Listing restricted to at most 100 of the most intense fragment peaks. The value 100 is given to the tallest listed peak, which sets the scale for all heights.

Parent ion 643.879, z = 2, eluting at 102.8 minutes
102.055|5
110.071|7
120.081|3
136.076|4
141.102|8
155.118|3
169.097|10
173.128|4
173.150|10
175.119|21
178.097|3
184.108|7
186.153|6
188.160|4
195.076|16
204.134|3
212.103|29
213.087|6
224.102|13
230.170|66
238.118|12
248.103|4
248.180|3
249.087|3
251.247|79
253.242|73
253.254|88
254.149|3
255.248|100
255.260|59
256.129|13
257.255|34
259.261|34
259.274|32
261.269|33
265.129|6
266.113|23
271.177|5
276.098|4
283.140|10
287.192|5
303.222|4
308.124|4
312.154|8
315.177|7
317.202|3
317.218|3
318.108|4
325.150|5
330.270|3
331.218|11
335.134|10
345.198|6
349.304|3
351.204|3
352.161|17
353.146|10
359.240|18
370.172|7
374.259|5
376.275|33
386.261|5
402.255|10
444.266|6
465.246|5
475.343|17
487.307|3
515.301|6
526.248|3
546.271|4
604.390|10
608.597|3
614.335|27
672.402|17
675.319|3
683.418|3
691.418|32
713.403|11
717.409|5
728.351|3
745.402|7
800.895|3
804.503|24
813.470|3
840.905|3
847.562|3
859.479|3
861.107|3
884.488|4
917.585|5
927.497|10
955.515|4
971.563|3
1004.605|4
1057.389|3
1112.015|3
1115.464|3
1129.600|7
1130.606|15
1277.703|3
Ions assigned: y1 (376.275), y2 (475.343), y3 (604.390), y4 (691.418), y5 (804.503), y6 (917.585), b2 (212.103), b3 (283.140), b4 (370.172), b2-NH3 (195.076), b3-H2O (265.129), b3-NH3 (266.113), b4-H2O (352.161), b4-NH3 (353.146), b5-H2O (465.246), a2 (184.108), E immonium (102.055), intact tag (230.170)
Best match: NPASIISEVK(tmt)
ID confidence: 0.99
Elemental formula: C54[13C]4H100N13[15N]O18 | Calculated monoisotopic mass: 1285.7445 Da | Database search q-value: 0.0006 | From protein: VWFD domain-containing protein (MGAL_10B075027, A0A8B6DL53) | Position in protein: 1208-1217 | Protein's organism: Mytilus galloprovincialis

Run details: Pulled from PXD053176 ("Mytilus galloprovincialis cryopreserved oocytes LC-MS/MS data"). Species: Mytilus galloprovincialis. The sample: material: oocytes; multiplexed conditions: seawater control, DMSO 1.5 M, ethylene glycol 1.5 M, each cryoprotectant with flash freezing or monitored slow freezing; fraction: 3. The digestion used trypsin. The spectra were recorded on LTQ Orbitrap Elite.